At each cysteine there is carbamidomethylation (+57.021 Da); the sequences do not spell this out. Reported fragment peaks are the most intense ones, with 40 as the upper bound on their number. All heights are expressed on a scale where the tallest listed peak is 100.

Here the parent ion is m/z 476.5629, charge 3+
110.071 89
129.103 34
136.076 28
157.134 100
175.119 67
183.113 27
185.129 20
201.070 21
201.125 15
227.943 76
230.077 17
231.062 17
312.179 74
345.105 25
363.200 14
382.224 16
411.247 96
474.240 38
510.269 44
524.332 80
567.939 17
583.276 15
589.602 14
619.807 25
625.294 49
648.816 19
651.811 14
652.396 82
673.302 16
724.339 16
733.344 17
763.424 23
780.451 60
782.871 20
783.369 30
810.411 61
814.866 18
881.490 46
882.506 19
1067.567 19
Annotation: 110.071 -> Imm-H; 175.119 -> y1+; 230.077 -> int. ND; 231.062 -> int. DD; 312.179 -> y2+; 345.105 -> int. NDD; 411.247 -> y3+; 524.332 -> y4+; 583.276 -> y10-NH3++; 648.816 -> y11++; 652.396 -> y5+; 763.424 -> y6-NH3+; 780.451 -> y6+; 881.490 -> y7+; 1067.567 -> y9+
Match: MNDDATQQLVHR, 0.99
Modifications: none | Formula: C57H94N20O21S | Measured neutral mass: 1426.667 Da
Apparently also in the isolation window: ALLNNSHYYHM[+15.9949]AHGKDFTSR (5+, m/z 476.43): 185.129 -> b2+; 363.200 -> y3+; 510.269 -> y4+; 625.294 -> y5+; 810.411 -> y7+

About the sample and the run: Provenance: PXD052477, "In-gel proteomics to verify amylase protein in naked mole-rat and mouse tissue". Organisms in this study: Mus musculus and Heterocephalus glaber. Conditions of this sample: extract: in-gel tryptic digest. The proteins were cleaved with trypsin. Acquired on Orbitrap Exploris 480 with HCD.